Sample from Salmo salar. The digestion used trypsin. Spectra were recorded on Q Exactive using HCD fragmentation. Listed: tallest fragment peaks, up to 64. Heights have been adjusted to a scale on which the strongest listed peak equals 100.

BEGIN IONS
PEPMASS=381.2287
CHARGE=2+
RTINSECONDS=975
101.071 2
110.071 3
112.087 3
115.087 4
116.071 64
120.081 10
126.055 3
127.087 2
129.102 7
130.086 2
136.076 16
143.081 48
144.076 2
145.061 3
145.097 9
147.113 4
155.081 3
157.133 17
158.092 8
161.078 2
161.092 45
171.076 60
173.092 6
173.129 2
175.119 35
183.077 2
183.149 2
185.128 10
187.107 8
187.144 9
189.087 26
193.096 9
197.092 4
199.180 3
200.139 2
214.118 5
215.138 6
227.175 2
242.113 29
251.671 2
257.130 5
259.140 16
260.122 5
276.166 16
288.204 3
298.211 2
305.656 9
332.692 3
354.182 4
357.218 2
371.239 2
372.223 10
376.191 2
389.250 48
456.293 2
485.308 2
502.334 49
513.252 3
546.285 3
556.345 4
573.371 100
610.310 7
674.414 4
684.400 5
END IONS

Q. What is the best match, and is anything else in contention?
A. STALLTR, 0.99

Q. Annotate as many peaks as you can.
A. 112.087 imm. R-NH3, 145.097 int TA-CO, 155.081 int TA-H2O, 157.133 int AL-CO, 158.092 y_1-NH3, 161.092 a_2, 171.076 b_2-H2O, 173.092 int TA, 175.119 y_1, 185.128 int AL, 187.144 int LT-CO, 189.087 b_2, 199.180 int LL-CO, 215.138 int LT, 227.175 int LL, 242.113 b_3-H2O, 251.671 y_4^2, 259.140 y_2-NH3, 260.122 b_3, 276.166 y_2, 298.211 int ALL, 371.239 y_3-H2O, 372.223 p-H2O^2, 389.250 y_3, 485.308 y_4-NH3, 502.334 y_4, 556.345 y_5-NH3, 573.371 y_5, 674.414 y_6